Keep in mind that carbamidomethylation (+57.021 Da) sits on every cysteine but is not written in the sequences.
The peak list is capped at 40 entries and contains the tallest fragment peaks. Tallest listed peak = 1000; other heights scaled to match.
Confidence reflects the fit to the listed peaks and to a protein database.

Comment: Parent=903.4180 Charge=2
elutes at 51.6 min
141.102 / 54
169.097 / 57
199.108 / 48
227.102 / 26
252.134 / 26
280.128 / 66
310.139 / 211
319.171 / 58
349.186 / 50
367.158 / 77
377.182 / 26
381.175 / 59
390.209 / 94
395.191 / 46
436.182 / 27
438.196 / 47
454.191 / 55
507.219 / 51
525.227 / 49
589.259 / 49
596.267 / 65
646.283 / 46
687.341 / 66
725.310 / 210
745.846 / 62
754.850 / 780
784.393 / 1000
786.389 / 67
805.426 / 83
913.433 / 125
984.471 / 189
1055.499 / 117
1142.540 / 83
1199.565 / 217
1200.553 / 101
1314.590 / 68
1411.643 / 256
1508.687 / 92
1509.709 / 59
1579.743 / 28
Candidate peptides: {"EPAPPN(deam)GSAAEPPAEAGSR": "99%"}
Cleavages seen: 13 of 18
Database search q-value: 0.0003
Observed mass: 1804.821 Da
Stretches of unproven order: E1-P2, P13-E15, G17-R19
Marked peaks: 141.102 [internal-PA-CO] | 169.097 [internal-PA] | 199.108 [a2+] | 227.102 [b2+] | 280.128 [b3-H2O+] | 310.139 [internal-PPN(deam)] | 319.171 [y3+] | 367.158 [internal-PPN(deam)G] | 377.182 [b4-H2O+] | 381.175 [internal-APPN(deam)] | 390.209 [y4+] | 395.191 [b4+] | 454.191 [internal-PPN(deam)GS] | 525.227 [internal-PPN(deam)GSA] | 589.259 [b6-H2O+] | 646.283 [b7-H2O+] | 687.341 [y7+] | 745.846 [y16-H2O++] | 754.850 [y16++] | 784.393 [y8+] | 913.433 [y9+] | 984.471 [y10+] | 1055.499 [y11+] | 1142.540 [y12+] | 1199.565 [y13+] | 1314.590 [y14+] | 1411.643 [y15+] | 1508.687 [y16+] | 1579.743 [y17+]

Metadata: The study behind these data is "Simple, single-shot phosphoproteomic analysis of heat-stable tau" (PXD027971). The study's record names Macaca mulatta and Rattus norvegicus. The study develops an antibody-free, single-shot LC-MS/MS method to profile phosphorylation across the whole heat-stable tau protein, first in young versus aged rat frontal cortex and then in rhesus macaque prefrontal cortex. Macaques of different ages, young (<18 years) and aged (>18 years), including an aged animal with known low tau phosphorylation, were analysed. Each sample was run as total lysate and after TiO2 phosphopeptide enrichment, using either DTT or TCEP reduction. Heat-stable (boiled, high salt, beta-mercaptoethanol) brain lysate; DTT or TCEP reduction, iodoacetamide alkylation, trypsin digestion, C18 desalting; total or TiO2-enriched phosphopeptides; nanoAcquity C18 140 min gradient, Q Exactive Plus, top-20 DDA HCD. The sample: material: dorsolateral prefrontal cortex; time: 19.5 years of age; age group: aged, low tau phosphorylation; extract: heat-stable fraction, total lysate (unenriched). The digest was prepared with trypsin.